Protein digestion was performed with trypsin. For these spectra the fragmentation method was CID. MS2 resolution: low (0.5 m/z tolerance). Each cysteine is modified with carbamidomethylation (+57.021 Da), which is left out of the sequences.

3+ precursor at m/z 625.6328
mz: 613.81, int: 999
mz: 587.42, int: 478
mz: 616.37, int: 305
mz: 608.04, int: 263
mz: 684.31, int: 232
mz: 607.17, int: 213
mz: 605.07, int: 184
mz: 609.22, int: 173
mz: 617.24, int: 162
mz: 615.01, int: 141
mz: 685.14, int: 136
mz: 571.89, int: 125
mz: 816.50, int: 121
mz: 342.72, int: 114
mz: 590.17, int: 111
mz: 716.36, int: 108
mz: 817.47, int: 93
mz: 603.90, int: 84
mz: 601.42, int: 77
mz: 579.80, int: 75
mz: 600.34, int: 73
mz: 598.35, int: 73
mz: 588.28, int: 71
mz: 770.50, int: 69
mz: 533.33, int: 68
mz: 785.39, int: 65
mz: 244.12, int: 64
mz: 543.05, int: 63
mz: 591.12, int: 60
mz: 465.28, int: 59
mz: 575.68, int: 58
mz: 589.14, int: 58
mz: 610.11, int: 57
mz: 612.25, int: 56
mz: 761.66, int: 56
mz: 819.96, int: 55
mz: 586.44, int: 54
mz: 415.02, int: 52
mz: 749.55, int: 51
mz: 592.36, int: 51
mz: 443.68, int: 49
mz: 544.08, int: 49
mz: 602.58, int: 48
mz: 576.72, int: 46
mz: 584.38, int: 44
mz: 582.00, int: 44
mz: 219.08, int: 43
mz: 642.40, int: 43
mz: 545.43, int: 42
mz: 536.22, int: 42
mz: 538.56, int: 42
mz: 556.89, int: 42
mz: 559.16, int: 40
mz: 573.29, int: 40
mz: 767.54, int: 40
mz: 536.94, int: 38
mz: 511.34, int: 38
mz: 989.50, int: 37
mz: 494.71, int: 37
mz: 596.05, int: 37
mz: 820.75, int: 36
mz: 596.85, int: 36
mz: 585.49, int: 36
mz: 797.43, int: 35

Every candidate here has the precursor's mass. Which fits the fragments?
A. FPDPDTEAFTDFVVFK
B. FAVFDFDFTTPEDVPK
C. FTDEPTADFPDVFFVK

Option B.

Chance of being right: 0.99
Assigned peaks: y2 at 244.12; y5 at 587.42; y6 at 684.31; y6++ at 342.72; y7 at 785.39; y8++ at 443.68; b2 at 219.08; b4 at 465.28; b8 at 989.50; b14++ at 816.50; y5 isotope at 588.28; y6 isotope at 685.14